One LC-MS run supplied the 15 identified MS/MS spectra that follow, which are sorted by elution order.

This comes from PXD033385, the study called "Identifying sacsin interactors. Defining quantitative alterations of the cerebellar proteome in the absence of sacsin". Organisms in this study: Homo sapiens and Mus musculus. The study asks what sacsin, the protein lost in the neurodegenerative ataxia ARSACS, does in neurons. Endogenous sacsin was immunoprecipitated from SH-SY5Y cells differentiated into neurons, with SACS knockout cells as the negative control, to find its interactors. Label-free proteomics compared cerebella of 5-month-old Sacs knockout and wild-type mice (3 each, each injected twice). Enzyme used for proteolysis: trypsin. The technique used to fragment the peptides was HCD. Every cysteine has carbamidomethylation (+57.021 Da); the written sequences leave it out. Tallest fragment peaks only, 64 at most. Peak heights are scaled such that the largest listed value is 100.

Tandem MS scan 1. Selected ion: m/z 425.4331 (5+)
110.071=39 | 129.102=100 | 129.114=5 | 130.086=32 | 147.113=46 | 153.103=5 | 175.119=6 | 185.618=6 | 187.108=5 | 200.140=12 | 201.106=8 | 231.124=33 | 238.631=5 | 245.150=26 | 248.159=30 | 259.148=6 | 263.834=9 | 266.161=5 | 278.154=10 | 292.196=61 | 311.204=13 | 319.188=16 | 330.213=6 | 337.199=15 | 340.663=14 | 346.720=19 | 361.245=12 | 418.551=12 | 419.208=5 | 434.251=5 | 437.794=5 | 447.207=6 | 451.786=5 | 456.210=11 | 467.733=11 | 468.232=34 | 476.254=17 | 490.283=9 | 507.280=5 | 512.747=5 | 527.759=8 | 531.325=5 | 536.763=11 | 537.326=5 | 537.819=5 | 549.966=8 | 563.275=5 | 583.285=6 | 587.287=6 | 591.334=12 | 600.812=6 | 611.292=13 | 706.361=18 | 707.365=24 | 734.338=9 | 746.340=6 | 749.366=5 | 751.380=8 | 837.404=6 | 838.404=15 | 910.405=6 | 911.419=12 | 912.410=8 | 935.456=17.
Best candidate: RGRPPKPLGGGTSKEEPTMK [very likely]
Molecular formula: C90H155N29O28S
Source protein: Sister chromatid cohesion protein PDS5 homolog B (Pds5b, Q4VA53)
Position in protein: 1288-1307
Fragment matches:
129.102: y_1-H2O
129.114: a_1
130.086: y_1-NH3
147.113: y_1
185.618: b_3(2+)
238.631: y_4(2+)
263.834: b_7(3+)
278.154: y_2
346.720: b_6(2+)
451.786: b_8(2+)
476.254: y_4
537.326: b_11(2+)
549.966: b_16(3+)
587.287: y_5-H2O
611.292: y_12(2+)
707.365: y_14-H2O(2+)
734.338: y_6
Another precursor seems to contribute: AKHPMDTEITK/3 at m/z 424.22, with b_2 200.140, y_2 248.159, b_3 337.199, y_3 361.245, b_4 434.251, y_4 490.283, y_5 591.334, y_6 706.361, y_7 837.404, b_8 910.405

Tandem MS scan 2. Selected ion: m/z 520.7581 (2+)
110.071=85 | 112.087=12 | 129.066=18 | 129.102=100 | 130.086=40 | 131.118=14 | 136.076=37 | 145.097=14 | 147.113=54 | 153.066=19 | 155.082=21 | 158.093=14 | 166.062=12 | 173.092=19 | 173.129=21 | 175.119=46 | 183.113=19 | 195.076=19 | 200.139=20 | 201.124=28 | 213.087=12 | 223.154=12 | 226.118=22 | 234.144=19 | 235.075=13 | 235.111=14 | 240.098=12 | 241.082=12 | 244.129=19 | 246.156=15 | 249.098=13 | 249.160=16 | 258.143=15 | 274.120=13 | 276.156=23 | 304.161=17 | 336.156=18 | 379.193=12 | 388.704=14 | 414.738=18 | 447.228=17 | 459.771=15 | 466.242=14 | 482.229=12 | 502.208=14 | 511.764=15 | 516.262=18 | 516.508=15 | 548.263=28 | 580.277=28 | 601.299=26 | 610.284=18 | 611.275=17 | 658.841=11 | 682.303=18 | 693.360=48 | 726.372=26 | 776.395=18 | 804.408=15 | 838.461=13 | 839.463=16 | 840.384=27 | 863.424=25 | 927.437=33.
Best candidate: LSM(ox)INTMSK [near certain]
Molecular formula: C42H77N11O15S2
Fragment matches:
129.102: y_1-H2O
130.086: y_1-NH3
147.113: y_1
173.129: a_2
183.113: b_2-H2O
201.124: b_2
234.144: y_2
580.277: y_5
693.360: y_6
776.395: y_7-CH4SO
840.384: y_7
863.424: y_8-CH4SO
927.437: y_8

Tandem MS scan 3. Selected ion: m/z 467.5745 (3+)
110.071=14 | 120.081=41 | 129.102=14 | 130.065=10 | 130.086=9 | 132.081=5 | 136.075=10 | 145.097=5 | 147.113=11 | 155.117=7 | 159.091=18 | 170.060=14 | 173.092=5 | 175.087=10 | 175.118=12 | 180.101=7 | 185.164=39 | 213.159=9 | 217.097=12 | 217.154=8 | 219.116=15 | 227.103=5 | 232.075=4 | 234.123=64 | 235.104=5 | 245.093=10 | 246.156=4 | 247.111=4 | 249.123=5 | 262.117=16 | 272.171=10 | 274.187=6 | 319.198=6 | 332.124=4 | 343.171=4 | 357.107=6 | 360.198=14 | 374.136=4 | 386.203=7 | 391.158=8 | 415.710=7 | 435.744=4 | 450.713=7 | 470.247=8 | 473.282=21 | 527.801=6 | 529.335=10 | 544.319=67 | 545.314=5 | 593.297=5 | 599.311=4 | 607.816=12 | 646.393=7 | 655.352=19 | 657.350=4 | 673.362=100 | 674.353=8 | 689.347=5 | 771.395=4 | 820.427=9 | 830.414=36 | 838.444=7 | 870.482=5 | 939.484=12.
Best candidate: WCALSHLERTK [very likely]
Molecular formula: C61H97N19O17S
Fragment matches:
110.071: Imm-H
129.102: y_1-H2O
130.086: y_1-NH3
147.113: y_1
159.091: Imm-W
435.744: y_7(2+)
527.801: y_9(2+)
599.311: y_10-NH3(2+)
607.816: y_10(2+)
646.393: y_5
870.482: y_7
Another precursor seems to contribute: NFEALNAR/2 at m/z 467.74, with y_1 175.118, y_2 246.156, b_2 262.117, y_3 360.198, b_3 391.158, y_4 473.282, y_5 544.319, y_6 673.362, y_7 820.427

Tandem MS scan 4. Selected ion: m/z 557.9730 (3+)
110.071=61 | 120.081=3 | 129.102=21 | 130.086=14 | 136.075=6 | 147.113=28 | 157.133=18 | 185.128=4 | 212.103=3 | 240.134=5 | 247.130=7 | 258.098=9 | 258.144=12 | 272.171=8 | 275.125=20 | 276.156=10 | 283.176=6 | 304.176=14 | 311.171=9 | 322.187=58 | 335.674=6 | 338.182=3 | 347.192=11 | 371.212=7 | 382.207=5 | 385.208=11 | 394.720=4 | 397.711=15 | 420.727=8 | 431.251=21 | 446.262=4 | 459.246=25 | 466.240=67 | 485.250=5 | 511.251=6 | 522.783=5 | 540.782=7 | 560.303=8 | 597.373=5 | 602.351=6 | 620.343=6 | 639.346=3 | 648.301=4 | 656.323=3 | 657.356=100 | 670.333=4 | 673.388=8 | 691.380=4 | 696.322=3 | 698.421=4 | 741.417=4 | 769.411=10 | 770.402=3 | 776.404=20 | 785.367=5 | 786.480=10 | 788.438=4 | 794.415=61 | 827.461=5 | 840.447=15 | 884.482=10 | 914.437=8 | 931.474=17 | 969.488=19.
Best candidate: RVLVETEGPAGVAVM(ox)K [very likely]
Molecular formula: C72H126N20O23S
Source protein: Enoyl-CoA delta isomerase 1, mitochondrial (Eci1, P42125)
Position in protein: 33-48
Fragment matches:
120.081: b_2-NH3(2+)
129.102: y_1-H2O
130.086: y_1-NH3
147.113: y_1
394.720: y_8(2+)
597.373: b_5
620.343: y_6
691.380: y_7
698.421: b_6
788.438: y_8
827.461: b_7
884.482: b_8

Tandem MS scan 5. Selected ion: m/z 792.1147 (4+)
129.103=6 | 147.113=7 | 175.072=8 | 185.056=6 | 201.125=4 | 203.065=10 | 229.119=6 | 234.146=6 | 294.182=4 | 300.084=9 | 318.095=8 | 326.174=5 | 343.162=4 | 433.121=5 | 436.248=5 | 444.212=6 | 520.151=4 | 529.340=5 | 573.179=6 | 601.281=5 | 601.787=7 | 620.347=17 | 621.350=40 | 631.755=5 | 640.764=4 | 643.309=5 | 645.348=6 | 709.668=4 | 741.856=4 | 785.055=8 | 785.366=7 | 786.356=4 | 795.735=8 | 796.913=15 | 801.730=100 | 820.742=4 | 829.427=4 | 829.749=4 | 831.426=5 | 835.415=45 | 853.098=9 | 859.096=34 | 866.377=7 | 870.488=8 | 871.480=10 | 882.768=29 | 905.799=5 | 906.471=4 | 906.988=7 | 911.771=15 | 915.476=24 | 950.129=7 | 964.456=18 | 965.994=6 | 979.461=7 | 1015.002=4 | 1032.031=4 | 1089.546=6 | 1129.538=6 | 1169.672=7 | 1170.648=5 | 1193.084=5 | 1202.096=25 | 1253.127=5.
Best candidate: DSDDSAATPQDETIEERGRNEGLSSGTLSK [very likely]
Molecular formula: C125H205N39O57
Source protein: Triple functional domain protein (Trio, Q0KL02)
Position in protein: 1817-1846
Fragment matches:
129.103: y_1-H2O
147.113: y_1
175.072: a_2
185.056: b_2-H2O
201.125: internal-LS
203.065: b_2
234.146: y_2
300.084: b_3-H2O
318.095: b_3
433.121: b_4
520.151: b_5
573.179: b_6-H2O
645.348: y_18(3+)
801.730: y_22(3+)
835.415: y_23(3+)
859.096: y_24(3+)
882.768: y_25(3+)
911.771: y_26(3+)
950.129: y_27(3+)
1032.031: y_19(2+)
1089.546: y_20(2+)
1193.084: y_22-H2O(2+)
1202.096: y_22(2+)

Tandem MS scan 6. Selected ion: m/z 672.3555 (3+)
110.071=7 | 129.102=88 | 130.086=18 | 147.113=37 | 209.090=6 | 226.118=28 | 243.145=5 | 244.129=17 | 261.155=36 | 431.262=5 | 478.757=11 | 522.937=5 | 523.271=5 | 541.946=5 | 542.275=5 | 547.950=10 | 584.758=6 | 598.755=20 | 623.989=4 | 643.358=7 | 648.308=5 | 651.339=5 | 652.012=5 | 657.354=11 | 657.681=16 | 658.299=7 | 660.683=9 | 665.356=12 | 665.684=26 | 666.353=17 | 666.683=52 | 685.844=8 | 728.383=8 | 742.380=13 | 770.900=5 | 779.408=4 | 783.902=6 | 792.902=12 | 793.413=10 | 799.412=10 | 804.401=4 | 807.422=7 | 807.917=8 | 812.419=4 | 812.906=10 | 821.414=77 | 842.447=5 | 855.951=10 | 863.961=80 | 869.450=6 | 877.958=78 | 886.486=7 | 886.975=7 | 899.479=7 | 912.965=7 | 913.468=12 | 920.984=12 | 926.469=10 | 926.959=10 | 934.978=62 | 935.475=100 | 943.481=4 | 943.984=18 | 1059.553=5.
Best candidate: TWRLNERHYGGLTGLNK [very likely]
Molecular formula: C89H139N29O25
Fragment matches:
110.071: Imm-H
129.102: y_1-H2O
130.086: y_1-NH3
147.113: y_1
243.145: y_2-H2O
244.129: y_2-NH3
261.155: y_2
431.262: y_4
478.757: b_7(2+)
666.353: prec-H2O(3+)
666.683: prec-NH3(3+)
685.844: b_11(2+)
742.380: b_12(2+)
783.902: b_13-H2O(2+)
792.902: b_13(2+)
812.906: b_14-NH3(2+)
821.414: b_14(2+)
855.951: y_15-NH3(2+)
869.450: b_15-NH3(2+)
877.958: b_15(2+)
926.469: b_16-NH3(2+)
934.978: b_16(2+)
935.475: b_16(2+) iso1
1059.553: y_10

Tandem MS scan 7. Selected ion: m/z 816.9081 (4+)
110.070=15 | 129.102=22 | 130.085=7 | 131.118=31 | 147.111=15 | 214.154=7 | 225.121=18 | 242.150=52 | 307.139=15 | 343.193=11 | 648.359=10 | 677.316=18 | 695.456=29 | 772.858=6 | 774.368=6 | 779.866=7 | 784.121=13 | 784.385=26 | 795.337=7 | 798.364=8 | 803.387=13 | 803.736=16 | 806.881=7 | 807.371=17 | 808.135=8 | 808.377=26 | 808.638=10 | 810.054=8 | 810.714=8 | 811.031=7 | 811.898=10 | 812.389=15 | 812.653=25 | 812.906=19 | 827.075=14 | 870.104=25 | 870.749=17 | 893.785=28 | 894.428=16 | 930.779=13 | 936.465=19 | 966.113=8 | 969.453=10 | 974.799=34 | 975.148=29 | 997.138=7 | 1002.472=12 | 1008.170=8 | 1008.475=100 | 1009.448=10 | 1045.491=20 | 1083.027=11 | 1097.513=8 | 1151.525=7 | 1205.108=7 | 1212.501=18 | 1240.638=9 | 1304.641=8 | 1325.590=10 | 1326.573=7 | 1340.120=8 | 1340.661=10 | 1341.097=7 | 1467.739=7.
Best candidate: LQTDQAEASRPQWGTQGDFNTTHPRPVVK [very likely]
Molecular formula: C141H218N44O46
Source protein: Calcium-dependent secretion activator 2 (Cadps2, Q8BYR5)
Position in protein: 401-429
Fragment matches:
110.070: Imm-H
129.102: y_1-H2O
130.085: y_1-NH3
147.111: y_1
214.154: a_2
225.121: b_2-NH3
242.150: b_2
343.193: b_3
648.359: y_11(2+)
695.456: y_6
812.389: prec-H2O(4+)
812.653: prec-NH3(4+)
812.906: prec-NH3(4+) iso1
827.075: y_22(3+)
870.104: y_23(3+)
893.785: y_24(3+)
936.465: y_25(3+)
974.799: y_26(3+)
1008.475: y_27(3+)
1083.027: y_19(2+)
1304.641: y_23(2+)
1325.590: b_24-NH3(2+)
1467.739: y_13

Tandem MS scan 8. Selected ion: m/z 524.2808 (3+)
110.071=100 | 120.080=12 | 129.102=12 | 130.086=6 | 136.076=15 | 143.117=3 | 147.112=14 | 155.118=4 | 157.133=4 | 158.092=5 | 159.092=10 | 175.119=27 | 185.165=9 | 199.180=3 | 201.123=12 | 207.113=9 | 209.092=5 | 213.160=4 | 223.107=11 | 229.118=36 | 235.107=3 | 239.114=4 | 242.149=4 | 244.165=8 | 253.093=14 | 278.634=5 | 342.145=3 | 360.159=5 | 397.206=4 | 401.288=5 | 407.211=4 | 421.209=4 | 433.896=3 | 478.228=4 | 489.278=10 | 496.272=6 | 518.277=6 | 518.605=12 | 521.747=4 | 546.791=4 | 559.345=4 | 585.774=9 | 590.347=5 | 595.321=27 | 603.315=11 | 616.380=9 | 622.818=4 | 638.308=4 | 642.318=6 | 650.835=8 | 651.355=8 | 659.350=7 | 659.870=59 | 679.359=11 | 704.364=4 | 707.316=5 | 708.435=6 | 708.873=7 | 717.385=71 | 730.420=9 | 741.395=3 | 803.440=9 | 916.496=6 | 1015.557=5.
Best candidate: HDFRVWNSQLIR [near certain]
Molecular formula: C71H107N23O18
Fragment matches:
110.071: Imm-H
120.080: Imm-F
158.092: y_1-NH3
159.092: Imm-W
175.119: y_1
242.149: internal-QL
253.093: b_2
278.634: b_4(2+)
401.288: y_3
421.209: b_6(2+)
478.228: b_7(2+)
518.277: prec-H2O(3+)
518.605: prec-NH3(3+)
521.747: b_8(2+)
585.774: b_9(2+)
616.380: y_5
638.308: b_5-NH3
642.318: b_10(2+)
651.355: y_10-NH3(2+)
659.870: y_10(2+)
708.873: y_11-NH3(2+)
717.385: y_11(2+)
730.420: y_6
916.496: y_7
1015.557: y_8

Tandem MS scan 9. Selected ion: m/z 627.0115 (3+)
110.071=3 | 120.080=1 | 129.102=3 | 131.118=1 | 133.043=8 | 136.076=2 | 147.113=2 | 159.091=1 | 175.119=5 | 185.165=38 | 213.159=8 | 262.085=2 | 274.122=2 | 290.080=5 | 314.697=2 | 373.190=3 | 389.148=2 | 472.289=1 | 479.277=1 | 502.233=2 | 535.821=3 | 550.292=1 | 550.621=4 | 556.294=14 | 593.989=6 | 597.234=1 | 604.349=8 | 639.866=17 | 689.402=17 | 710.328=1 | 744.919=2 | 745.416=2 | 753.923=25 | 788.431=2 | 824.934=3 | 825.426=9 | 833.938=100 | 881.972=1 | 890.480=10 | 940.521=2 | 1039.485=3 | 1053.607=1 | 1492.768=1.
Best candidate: VICEVAHITLDRSPLR [near certain]
Molecular formula: C81H139N25O24S
Fragment matches:
110.071: Imm-H
133.043: Imm-C(cam)
175.119: y_1
185.165: a_2
213.159: b_2
262.085: internal-CE-CO
274.122: internal-IC
290.080: internal-CE
314.697: y_5(2+)
373.190: b_3
389.148: internal-CEV
472.289: y_4
479.277: y_8(2+)
502.233: b_4
535.821: y_9(2+)
556.294: y_14(3+)
593.989: y_15(3+)
604.349: y_10(2+)
639.866: y_11(2+)
689.402: y_12(2+)
744.919: y_13-H2O(2+)
745.416: y_13-NH3(2+)
753.923: y_13(2+)
824.934: y_14-H2O(2+)
825.426: y_14-NH3(2+)
833.938: y_14(2+)
881.972: y_15-NH3(2+)
890.480: y_15(2+)
940.521: y_8-NH3
1053.607: y_9-NH3

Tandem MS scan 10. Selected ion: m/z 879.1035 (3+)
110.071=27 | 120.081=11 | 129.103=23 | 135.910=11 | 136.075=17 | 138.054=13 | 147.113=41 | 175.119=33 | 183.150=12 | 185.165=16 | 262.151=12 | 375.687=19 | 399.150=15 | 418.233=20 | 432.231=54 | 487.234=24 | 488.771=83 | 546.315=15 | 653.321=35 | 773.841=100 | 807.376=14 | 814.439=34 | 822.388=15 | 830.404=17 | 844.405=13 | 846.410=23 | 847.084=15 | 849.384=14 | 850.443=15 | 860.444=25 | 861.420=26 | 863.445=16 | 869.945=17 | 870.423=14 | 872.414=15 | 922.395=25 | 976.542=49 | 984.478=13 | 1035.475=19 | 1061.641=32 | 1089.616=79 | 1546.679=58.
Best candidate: LMRHDPLLIPGNDQIDNMDSNVK [very likely]
Molecular formula: C111H183N33O37S2
Fragment matches:
110.071: Imm-H
129.103: y_1-H2O
147.113: y_1
375.687: b_6(2+)
432.231: b_7(2+)
488.771: b_8(2+)
653.321: b_5
773.841: y_14(2+)
807.376: y_7
863.445: b_7
922.395: y_8
976.542: b_8
1035.475: y_9
1089.616: b_9
1546.679: y_14

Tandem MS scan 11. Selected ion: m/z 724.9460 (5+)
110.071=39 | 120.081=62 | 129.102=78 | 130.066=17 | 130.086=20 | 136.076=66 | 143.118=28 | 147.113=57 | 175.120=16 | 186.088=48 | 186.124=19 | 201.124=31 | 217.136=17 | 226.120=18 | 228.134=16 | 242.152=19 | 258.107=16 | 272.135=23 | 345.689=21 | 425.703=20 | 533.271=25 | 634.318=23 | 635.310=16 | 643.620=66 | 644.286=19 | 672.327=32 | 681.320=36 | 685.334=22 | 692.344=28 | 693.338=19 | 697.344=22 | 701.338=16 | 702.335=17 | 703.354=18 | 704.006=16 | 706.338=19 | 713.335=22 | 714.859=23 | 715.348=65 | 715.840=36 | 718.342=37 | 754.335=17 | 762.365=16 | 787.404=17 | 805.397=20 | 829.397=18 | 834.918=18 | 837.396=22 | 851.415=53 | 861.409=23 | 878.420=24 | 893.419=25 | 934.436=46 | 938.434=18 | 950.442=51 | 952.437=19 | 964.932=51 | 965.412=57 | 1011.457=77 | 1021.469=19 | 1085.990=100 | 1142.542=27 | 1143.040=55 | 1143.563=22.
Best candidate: RDPHLACVAYERGQCDLELINVCNENSLFK [very likely]
Molecular formula: C153H242N46O50S3
Fragment matches:
110.071: Imm-H
120.081: Imm-F
129.102: y_1-H2O
130.086: y_1-NH3
136.076: Imm-Y
147.113: y_1
272.135: b_2
345.689: b_6(2+)
425.703: b_7(2+)
643.620: b_16(3+)
681.320: b_17(3+)
851.415: y_7
964.932: b_16(2+)
1011.457: y_8
1021.469: b_17(2+)
1085.990: b_18(2+)
1142.542: b_19(2+)
1143.040: b_19(2+) iso1

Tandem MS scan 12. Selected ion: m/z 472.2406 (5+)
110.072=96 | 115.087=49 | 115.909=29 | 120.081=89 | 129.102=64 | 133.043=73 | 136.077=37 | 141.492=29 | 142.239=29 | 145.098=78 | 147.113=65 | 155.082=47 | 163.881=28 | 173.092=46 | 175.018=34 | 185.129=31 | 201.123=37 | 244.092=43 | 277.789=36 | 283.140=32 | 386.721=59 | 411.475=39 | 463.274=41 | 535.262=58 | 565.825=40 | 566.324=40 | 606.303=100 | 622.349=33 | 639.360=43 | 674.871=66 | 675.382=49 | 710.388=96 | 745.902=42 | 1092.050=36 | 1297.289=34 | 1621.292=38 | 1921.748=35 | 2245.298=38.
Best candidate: YRSAGACTAAAFLREFVTHTK [very likely]
Molecular formula: C104H161N31O30S
Source protein: Cytosol aminopeptidase (Lap3, Q9CPY7)
Position in protein: 456-476
Fragment matches:
110.072: Imm-H
120.081: Imm-F
129.102: y_1-H2O
133.043: Imm-C(cam)
136.077: Imm-Y
147.113: y_1
535.262: b_5
565.825: y_9(2+)
566.324: y_9(2+) iso1
606.303: b_6
639.360: y_10(2+)
674.871: y_11(2+)
710.388: y_12(2+)
745.902: y_13(2+)

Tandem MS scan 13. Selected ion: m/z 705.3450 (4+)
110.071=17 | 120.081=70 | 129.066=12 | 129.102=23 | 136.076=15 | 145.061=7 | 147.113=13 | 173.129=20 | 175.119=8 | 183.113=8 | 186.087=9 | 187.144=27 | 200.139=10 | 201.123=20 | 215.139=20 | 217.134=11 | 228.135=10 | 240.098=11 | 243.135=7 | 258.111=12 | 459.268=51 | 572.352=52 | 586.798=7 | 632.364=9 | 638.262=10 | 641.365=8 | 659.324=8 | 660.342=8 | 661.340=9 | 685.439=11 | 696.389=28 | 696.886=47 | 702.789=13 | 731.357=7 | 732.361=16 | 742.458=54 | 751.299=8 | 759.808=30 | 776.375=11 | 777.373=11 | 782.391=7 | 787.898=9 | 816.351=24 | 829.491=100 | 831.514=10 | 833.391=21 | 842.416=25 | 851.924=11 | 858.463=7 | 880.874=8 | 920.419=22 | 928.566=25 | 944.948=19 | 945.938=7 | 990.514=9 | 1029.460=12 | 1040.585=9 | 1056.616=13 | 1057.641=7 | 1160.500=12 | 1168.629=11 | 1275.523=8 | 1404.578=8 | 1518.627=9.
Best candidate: TLVMLDEQGEQLERIEEGMDQINK [very likely]
Molecular formula: C117H196N32O44S2
Source protein: Synaptosomal-associated protein 25 (SNAP25, P60880)
Position in protein: 46-69
Fragment matches:
129.102: y_1-H2O
147.113: y_1
187.144: a_2
215.139: b_2
731.357: y_12(2+)
787.898: y_13(2+)
851.924: y_14(2+)
944.948: y_16(2+)

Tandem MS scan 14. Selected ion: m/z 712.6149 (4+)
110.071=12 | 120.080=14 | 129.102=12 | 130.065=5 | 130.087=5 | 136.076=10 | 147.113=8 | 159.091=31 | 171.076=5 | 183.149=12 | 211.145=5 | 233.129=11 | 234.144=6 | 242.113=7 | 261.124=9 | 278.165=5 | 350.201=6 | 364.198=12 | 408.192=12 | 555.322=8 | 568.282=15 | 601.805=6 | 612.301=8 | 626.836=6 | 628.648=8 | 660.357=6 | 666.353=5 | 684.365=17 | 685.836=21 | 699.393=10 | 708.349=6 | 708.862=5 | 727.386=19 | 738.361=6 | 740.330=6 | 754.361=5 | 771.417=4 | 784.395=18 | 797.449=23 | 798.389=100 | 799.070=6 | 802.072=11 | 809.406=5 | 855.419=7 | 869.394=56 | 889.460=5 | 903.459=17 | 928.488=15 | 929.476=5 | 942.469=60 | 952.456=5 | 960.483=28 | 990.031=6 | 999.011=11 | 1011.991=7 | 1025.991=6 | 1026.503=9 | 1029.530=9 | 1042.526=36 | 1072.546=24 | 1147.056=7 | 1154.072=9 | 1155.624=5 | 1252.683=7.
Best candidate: RYFTWDPTRFPQPLNMLEHLASK [near certain]
Molecular formula: C132H195N35O34S
Source protein: Neutral alpha-glucosidase AB (Ganab, Q8BHN3)
Position in protein: 437-459
Fragment matches:
110.071: Imm-H
120.080: Imm-F
129.102: y_1-H2O
130.087: y_1-NH3
136.076: Imm-Y
147.113: y_1
159.091: Imm-W
183.149: internal-PL-CO
211.145: internal-PL
234.144: y_2
278.165: y_5(2+)
555.322: y_5
568.282: b_4
612.301: b_9(2+)
626.836: y_11(2+)
660.357: y_17(3+)
666.353: y_6-H2O
684.365: y_6
685.836: b_10(2+)
708.349: prec-NH3(4+)
727.386: internal-PTRFPQ
754.361: b_5
797.449: y_7
798.389: b_12(2+)
869.394: b_6
903.459: b_14(2+)
928.488: y_8
960.483: b_15(2+)
990.031: y_17(2+)
1025.991: b_16(2+)
1042.526: y_9
1147.056: b_18(2+)
1155.624: y_10
1252.683: y_11

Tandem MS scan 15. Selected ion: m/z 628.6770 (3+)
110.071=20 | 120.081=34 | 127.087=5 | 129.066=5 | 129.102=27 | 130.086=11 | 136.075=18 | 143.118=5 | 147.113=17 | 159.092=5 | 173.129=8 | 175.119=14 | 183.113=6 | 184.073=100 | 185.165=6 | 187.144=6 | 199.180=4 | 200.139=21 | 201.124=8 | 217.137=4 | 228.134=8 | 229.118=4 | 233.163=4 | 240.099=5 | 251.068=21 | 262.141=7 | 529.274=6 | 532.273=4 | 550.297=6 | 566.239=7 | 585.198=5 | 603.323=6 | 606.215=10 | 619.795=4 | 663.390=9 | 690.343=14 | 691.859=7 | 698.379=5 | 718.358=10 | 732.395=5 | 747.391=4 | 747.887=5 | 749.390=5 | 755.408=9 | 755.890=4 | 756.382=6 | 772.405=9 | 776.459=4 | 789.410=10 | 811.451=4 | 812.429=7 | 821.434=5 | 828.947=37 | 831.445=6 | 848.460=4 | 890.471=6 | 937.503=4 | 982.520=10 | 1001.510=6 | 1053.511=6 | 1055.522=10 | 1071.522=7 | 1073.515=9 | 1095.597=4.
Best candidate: NIIERLQDIVSALEDR [very likely]
Molecular formula: C80H138N24O28
Fragment matches:
175.119: y_1
200.139: a_2
228.134: b_2
532.273: y_4
690.343: y_6
772.405: y_13(2+)
789.410: y_7
828.947: y_14(2+)
982.520: b_8